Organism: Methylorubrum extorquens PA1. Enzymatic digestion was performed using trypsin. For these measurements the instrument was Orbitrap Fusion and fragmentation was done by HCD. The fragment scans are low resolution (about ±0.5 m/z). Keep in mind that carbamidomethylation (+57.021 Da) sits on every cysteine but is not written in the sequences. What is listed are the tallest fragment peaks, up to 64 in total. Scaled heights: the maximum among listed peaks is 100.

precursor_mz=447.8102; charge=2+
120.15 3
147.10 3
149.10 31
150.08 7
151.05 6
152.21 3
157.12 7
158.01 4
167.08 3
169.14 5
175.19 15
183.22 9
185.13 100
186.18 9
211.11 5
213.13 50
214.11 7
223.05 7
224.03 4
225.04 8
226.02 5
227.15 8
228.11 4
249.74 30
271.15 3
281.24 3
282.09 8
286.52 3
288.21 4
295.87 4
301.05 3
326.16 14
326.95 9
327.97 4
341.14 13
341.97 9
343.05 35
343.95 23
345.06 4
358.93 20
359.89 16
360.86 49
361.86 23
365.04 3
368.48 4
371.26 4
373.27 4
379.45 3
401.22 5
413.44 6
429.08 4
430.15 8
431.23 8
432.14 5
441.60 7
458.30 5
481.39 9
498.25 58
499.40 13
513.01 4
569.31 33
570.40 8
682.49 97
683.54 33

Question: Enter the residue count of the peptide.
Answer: 8 residues long.

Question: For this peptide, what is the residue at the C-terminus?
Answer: Arginine (R).

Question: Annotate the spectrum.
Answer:
ion	m/z
y1	175.19
a2	185.13
b2	213.13
y4(2+)	249.74
y2-NH3	271.15
y2	288.21
b3	326.16
y3	401.22
y4	498.25
y4 M+1	499.40
y5	569.31
y5 M+1	570.40
y6	682.49
y6 M+1	683.54

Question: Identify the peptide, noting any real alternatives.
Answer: LVLAPILR
Assignment confidence: firm

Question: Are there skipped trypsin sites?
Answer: Zero.

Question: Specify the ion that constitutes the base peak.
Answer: m/z: 185.13 | Ion: a2 | Description: the first 2 residues (LV), charge 1+, minus CO